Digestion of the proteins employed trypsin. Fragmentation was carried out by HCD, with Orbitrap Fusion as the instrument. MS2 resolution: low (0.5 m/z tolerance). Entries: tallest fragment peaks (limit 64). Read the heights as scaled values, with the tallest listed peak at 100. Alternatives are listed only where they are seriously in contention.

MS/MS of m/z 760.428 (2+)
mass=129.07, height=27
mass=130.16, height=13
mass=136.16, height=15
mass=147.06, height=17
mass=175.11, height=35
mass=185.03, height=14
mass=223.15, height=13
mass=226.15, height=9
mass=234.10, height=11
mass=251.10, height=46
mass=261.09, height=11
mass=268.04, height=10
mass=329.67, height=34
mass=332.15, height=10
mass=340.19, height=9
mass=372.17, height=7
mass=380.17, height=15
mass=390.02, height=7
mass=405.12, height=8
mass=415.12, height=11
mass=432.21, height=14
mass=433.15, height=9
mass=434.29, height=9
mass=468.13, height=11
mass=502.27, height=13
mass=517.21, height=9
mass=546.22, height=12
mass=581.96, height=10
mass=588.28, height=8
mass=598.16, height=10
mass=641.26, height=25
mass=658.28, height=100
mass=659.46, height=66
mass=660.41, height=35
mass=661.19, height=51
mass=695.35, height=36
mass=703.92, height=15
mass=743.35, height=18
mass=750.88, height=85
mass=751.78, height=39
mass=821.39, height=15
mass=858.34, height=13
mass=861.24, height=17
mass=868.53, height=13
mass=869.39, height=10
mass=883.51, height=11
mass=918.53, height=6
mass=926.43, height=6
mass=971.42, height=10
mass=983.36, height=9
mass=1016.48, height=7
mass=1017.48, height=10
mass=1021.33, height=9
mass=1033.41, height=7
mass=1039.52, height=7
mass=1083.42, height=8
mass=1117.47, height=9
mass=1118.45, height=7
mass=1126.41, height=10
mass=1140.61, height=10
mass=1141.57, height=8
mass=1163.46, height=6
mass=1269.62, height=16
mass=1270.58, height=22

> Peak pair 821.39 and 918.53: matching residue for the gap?
Taking the difference yields 97.14, in agreement with proline (P), residue mass 97.05.

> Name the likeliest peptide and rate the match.
1. LHEGTVALPVLENK (very strong)

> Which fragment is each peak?
y1-H2O: 129.07
y1: 147.06
a2: 223.15
b2-NH3: 234.10
b2: 251.10
y2: 261.09
y3-H2O: 372.17
b3: 380.17
y3: 390.02
y13 2+: 703.92
b8: 821.39
y8: 883.51
b9: 918.53
b10: 1017.48
y11: 1140.61
y11 iso1: 1141.57
y12: 1269.62